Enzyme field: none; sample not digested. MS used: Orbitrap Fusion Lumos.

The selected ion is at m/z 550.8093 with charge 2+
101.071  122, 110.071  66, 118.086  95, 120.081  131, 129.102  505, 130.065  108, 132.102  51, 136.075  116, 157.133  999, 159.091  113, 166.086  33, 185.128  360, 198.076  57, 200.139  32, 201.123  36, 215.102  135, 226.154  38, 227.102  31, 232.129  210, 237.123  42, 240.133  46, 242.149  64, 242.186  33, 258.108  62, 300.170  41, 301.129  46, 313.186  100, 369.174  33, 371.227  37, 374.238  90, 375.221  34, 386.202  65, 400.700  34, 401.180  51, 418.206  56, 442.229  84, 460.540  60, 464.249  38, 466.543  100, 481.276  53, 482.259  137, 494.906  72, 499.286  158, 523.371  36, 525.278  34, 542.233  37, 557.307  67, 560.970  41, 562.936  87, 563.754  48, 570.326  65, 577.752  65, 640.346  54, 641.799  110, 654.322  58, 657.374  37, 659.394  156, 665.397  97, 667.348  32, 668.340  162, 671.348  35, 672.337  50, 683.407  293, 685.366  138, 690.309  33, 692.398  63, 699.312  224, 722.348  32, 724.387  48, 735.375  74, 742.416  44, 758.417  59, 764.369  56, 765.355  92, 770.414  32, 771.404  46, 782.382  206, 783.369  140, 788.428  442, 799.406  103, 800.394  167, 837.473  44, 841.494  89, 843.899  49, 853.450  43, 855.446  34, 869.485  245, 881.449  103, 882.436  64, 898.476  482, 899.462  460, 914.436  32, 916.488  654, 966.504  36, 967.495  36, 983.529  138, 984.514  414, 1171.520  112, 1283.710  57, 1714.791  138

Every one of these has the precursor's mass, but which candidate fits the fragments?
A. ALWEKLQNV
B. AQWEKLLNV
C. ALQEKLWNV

Answer: C (ALQEKLWNV). Matched ions (b and y): 6 for A, 4 for B and 12 for C.

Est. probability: 99%
Peaks accounted for: 101.071 imm. Q, 118.086 y1+, 157.133 a2+, 159.091 imm. W, 185.128 b2+, 215.102 y2-NH3+, 232.129 y2+, 242.149 int(LQ), 242.186 int(KL), 258.108 int(QE), 300.170 int(LW), 301.129 int(WN), 313.186 b3+, 371.227 int(EKL), 386.202 y6-NH3++, 401.180 y3-NH3+, 418.206 y3+, 442.229 b4+, 499.286 int(LQEK), 557.307 int(EKLW), 570.326 b5+, 665.397 b6-H2O+, 683.407 b6+, 770.414 y6-H2O+, 771.404 y6-NH3+, 788.428 y6+, 841.494 a7+, 869.485 b7+, 898.476 y7-H2O+, 899.462 y7-NH3+, 916.488 y7+, 966.504 b8-NH3+, 983.529 b8+